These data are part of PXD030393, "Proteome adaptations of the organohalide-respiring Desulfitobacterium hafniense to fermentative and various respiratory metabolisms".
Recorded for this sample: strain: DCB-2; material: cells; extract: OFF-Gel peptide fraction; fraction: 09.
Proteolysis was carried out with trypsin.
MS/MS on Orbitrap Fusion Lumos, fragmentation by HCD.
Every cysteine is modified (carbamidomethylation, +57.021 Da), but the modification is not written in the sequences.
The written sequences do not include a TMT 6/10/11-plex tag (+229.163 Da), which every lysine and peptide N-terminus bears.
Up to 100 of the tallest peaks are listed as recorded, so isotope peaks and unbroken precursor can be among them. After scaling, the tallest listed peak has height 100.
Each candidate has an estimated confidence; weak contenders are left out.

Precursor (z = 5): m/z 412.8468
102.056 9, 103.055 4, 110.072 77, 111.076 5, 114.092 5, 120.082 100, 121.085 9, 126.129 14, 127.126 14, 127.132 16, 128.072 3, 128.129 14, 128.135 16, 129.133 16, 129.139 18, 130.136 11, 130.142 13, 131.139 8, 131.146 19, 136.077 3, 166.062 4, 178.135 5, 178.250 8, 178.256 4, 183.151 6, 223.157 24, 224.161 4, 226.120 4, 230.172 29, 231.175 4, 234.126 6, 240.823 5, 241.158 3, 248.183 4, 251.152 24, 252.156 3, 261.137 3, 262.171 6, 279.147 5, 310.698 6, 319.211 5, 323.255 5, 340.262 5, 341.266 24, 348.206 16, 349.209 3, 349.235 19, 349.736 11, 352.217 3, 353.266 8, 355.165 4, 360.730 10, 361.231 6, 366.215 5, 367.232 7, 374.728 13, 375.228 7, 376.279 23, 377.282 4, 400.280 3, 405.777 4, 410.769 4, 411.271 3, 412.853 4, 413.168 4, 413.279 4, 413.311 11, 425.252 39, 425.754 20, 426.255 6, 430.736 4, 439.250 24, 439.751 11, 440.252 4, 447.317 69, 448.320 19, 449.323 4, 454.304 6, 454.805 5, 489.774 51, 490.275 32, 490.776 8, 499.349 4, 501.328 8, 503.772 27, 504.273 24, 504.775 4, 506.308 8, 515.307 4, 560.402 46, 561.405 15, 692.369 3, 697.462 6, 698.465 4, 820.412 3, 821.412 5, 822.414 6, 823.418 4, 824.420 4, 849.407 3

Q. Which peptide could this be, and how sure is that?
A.
1) HRPQEEFPLHIAK 0.99

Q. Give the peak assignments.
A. 102.056 -> immonium E | 110.072 -> immonium H | 111.076 -> immonium H isotope | 120.082 -> immonium F | 121.085 -> immonium F isotope | 126.129 -> tag reporter | 127.126 -> tag reporter | 127.132 -> tag reporter | 128.129 -> tag reporter | 128.135 -> tag reporter | 129.133 -> tag reporter | 129.139 -> tag reporter | 130.136 -> tag reporter | 130.142 -> tag reporter | 131.139 -> tag reporter | 131.146 -> tag reporter | 223.157 -> internal LH-CO | 224.161 -> internal LH-CO isotope | 226.120 -> internal PQ | 230.172 -> tag ion | 231.175 -> tag ion isotope | 251.152 -> internal LH | 252.156 -> internal LH isotope | 262.171 -> b2++ | 310.698 -> b3++ | 348.206 -> internal PLH | 349.209 -> internal PLH isotope | 349.235 -> y4++ | 349.736 -> y4++ isotope | 355.165 -> internal PQE | 366.215 -> b4-NH3++ | 367.232 -> b1 | 374.728 -> b4++ | 375.228 -> b4++ isotope | 376.279 -> y1 | 377.282 -> y1 isotope | 405.777 -> y5++ | 430.736 -> b5-NH3++ | 439.250 -> b5++ | 439.751 -> b5++ isotope | 440.252 -> b5++ 2nd isotope | 447.317 -> y2 | 448.320 -> y2 isotope | 449.323 -> y2 2nd isotope | 454.304 -> y6++ | 454.805 -> y6++ isotope | 503.772 -> b6++ | 504.273 -> b6++ isotope | 504.775 -> b6++ 2nd isotope | 506.308 -> b2-NH3 | 560.402 -> y3 | 561.405 -> y3 isotope | 697.462 -> y4 | 698.465 -> y4 isotope